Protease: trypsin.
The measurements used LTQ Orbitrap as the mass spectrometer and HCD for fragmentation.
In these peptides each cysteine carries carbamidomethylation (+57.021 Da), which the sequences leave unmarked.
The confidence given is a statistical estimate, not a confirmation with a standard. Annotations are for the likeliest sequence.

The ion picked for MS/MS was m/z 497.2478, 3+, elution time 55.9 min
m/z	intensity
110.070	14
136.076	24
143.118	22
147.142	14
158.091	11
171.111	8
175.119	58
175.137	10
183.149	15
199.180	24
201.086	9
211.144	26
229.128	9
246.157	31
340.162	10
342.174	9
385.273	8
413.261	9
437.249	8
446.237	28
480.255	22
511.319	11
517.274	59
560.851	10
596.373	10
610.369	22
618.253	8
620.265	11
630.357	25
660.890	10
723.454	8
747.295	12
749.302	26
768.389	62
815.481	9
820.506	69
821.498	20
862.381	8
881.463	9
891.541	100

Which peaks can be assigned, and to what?
175.119: y1 +R; 246.157: y2 +A; 446.237: y4 +AE; 517.274: y5 +A; 630.357: y6 +L; 340.162: b3 +[Dimethyl]-SSH; 618.253: b5 +YD; 747.295: b6 +E; 158.091: y1-NH3; 229.128: y2-NH3; 110.070: immonium H; 136.076: immonium Y

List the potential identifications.
[Dimethyl]-SSHYDELLAAEAR (confidence 90%)

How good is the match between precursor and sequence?
The computed m/z is 497.2476; the error is therefore +0.5 ppm.